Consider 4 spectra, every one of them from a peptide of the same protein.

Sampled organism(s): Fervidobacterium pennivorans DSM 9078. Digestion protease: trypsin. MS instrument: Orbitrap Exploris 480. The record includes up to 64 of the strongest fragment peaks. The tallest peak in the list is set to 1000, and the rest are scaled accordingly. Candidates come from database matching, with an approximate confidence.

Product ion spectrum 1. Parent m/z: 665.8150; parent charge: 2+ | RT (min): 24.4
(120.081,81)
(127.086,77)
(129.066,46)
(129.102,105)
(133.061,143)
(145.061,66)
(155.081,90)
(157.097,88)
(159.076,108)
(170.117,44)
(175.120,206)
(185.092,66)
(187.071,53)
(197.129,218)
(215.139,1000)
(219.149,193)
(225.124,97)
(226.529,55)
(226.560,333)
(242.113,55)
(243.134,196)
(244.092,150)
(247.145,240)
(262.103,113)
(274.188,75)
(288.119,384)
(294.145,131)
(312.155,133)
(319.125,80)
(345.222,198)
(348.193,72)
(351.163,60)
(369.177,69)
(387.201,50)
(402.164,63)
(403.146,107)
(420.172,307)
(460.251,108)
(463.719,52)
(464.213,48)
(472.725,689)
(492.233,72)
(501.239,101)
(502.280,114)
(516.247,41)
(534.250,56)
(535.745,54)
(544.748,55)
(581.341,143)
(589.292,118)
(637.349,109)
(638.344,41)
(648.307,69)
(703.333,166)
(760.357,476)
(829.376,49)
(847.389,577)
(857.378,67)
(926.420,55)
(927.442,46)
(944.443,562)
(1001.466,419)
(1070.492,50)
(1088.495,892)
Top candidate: EISGPSGNEDAVR
How sure: 0.99
Annotation: a2+ = 215.139, y11+ = 1088.495, y9++ = 472.725, y8+ = 847.389, y9+ = 944.443, y7+ = 760.357, y10+ = 1001.466, y1+ = 175.120, y3+ = 345.222, b2+ = 243.134, y6+ = 703.333, int. NE = 244.092, b3-H2O+ = 312.155, y5+ = 589.292, int. DA-CO = 159.076, y4+ = 460.251, y10++ = 501.239, b2-H2O+ = 225.124, int. GP = 155.081, int. PS-CO = 157.097, int. GP-CO = 127.086, y2+ = 274.188, y10-H2O++ = 492.233, b4-H2O+ = 369.177, int. PS = 185.092, int. SG = 145.061, int. SGP = 242.113, y11++ = 544.748, y9-H2O+ = 926.420, y11-H2O++ = 535.745, int. DA = 187.071, y9-H2O++ = 463.719, y11-H2O+ = 1070.492, y8-H2O+ = 829.376, y9-NH3++ = 464.213

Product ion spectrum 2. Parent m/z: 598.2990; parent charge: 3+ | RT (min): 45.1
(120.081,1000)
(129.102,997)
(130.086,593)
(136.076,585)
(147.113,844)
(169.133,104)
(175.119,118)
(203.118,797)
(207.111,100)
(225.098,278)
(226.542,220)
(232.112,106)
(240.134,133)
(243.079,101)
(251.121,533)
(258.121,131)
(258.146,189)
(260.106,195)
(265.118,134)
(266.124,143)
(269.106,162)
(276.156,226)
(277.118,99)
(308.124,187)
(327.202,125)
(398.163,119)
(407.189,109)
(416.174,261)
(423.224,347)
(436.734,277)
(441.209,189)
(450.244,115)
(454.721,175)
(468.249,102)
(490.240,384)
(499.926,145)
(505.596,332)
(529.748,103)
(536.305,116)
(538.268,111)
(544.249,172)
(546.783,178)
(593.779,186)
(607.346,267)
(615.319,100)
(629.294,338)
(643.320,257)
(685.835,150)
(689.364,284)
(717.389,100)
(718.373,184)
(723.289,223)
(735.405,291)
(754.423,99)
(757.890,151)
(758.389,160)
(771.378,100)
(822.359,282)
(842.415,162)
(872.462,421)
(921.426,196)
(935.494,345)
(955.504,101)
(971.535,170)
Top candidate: FMHSGYVVHQAIFEK
How sure: 0.99
Annotation: F immonium = 120.081, y1-H2O+ = 129.102, y1+ = 147.113, y1-NH3+ = 130.086, Y immonium = 136.076, a2+ = 251.121, y7+ = 872.462, y3+ = 423.224, b11++ = 629.294, y13+++ = 505.596, y6+ = 735.405, y12++ = 689.364, b7+ = 822.359, int. HS = 225.098, y7++ = 436.734, y5+ = 607.346, b3+ = 416.174, y2+ = 276.156, b6+ = 723.289, b8+ = 921.426, y2-H2O+ = 258.146, int. SGY = 308.124, b10++ = 593.779, y6-NH3+ = 718.373, y8+ = 971.535, int. MH = 269.106, y13++ 13C = 758.389, y13++ = 757.890, b12++ = 685.835, int. HQ = 266.124, b3-H2O+ = 398.163, y4+ = 536.305, int. HQAI = 450.244, int. SGYV = 407.189, b9++ = 529.748, y6-H2O+ = 717.389, int. FE = 277.118

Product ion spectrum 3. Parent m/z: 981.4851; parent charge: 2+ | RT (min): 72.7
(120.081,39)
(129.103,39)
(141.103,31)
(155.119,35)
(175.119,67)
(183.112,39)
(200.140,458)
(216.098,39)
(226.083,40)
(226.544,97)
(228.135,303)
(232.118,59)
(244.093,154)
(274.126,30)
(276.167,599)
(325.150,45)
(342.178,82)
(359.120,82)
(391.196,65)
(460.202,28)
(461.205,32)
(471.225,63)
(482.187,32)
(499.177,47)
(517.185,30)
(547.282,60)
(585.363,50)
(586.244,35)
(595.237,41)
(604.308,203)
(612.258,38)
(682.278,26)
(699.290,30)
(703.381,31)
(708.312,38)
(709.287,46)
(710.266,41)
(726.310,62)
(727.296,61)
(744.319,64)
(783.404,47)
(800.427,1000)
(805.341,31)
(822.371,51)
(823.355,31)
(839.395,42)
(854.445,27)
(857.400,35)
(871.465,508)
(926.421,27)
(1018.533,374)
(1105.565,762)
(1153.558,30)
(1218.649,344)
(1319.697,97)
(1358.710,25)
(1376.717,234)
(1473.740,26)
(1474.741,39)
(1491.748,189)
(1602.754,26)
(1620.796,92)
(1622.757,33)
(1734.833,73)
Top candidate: NINEDGTLSFAPVGGVDTR
How sure: 0.99
Annotation: y8+ = 800.427, y11+ = 1105.565, y2+ = 276.167, y9+ = 871.465, a2+ = 200.140, y10+ = 1018.533, y12+ = 1218.649, b2+ = 228.135, y14+ = 1376.717, y6+ = 604.308, y15+ = 1491.748, int. NE = 244.093, y13+ = 1319.697, y16+ = 1620.796, int. NED = 359.120, b3+ = 342.178, y17+ = 1734.833, y1+ = 175.119, y3+ = 391.196, b7+ = 744.319, b4+ = 471.225, b7-H2O+ = 726.310, b7-NH3+ = 727.296, y5+ = 547.282, y8-NH3+ = 783.404, b3-NH3+ = 325.150, b8-H2O+ = 839.395, int. NE-H2O = 226.083, F immonium = 120.081, int. NE-CO = 216.098, y15-H2O+ 13C = 1474.741, b8+ = 857.400, b5+ = 586.244, y7+ = 703.381, b9-H2O+ = 926.421, y9-NH3+ = 854.445, y15-H2O+ = 1473.740, y14-H2O+ = 1358.710

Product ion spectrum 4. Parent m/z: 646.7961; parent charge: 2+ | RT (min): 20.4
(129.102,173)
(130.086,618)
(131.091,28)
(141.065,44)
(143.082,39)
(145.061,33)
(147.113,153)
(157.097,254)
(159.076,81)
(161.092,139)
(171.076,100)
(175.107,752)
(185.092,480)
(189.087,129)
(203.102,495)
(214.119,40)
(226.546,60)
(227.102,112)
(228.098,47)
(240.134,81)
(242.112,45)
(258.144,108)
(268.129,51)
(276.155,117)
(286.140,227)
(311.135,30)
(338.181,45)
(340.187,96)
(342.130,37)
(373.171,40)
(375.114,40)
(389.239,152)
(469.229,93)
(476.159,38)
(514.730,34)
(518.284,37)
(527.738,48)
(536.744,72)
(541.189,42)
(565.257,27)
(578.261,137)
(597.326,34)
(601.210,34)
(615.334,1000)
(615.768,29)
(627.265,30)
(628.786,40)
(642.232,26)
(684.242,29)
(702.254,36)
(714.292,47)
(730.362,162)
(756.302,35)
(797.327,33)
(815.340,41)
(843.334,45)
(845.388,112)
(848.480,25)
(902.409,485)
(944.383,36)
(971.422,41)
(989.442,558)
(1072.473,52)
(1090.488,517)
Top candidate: TTTSGDDPELEK
How sure: 0.99
Annotation: y5+ = 615.334, a2+ = 175.107, y1-NH3+ = 130.086, y9+ = 989.442, y10+ = 1090.488, b2+ = 203.102, y8+ = 902.409, b2-H2O+ = 185.092, b3-H2O+ = 286.140, y1-H2O+ = 129.102, y6+ = 730.362, y1+ = 147.113, y3+ = 389.239, int. TS-CO = 161.092, int. TS = 189.087, y2+ = 276.155, int. PE = 227.102, y7+ = 845.388, y2-H2O+ = 258.144, int. TS-H2O = 171.076, int. PEL = 340.187, int. PELE = 469.229, y10-H2O++ = 536.744, y10-H2O+ = 1072.473, y9-H2O+ = 971.422, b4-H2O+ = 373.171, int. SGDD = 375.114, int. DPE = 342.130, y4+ = 518.284, y5-H2O+ = 597.326, int. SG = 145.061, y1-NH3+ 13C = 131.091

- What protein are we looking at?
  Peptidase family protein (Ferpe_1344, H9UD28).

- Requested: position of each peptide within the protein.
  EISGPSGNEDAVR (10-22), NINEDGTLSFAPVGGVDTR (72-90), TTTSGDDPELEK (223-234), FMHSGYVVHQAIFEK (249-263).

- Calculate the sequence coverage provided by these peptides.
  A total of 59 of 335 residues (18%).